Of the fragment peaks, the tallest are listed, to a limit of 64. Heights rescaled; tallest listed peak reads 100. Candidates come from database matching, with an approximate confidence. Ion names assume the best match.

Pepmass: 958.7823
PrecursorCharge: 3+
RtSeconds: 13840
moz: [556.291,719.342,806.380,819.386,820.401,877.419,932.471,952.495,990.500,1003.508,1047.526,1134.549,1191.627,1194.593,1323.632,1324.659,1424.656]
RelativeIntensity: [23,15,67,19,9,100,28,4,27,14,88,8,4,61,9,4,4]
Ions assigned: y4+ 556.291, y5+ +Y 719.342, y6+ +S 806.380, y7+ +A 877.419, y8+ +L 990.500, y9+ +G 1047.526, y10+ +F 1194.593, y11+ +E 1323.632, b7+ 819.386, b8+ +I 932.471, b9+ +A 1003.508, b10+ +M 1134.549
Suggested sequence: FKDEAEVIAMSNDTEFGLASYFYAR (very strong)
PTMs: none | Chemical formula: C130H188N30O42S | Calculated mass: 2873.3218 Da | Precursor mass error: +1.1 ppm | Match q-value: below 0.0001 | Source protein: Glutarate-semialdehyde dehydrogenase (davD, Q88RC0) | Organism: Pseudomonas putida | Observed mass: 2873.325 Da | Residues the ladder does not order: F1-V7, S11-T14, F22-R25

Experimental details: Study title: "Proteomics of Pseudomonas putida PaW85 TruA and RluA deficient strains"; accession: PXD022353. Sample organism: Pseudomonas putida KT2440. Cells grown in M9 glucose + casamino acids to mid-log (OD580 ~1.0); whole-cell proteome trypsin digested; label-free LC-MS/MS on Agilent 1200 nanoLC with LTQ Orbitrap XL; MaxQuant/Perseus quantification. Protein digestion was performed with trypsin. MS instrument: LTQ Orbitrap XL.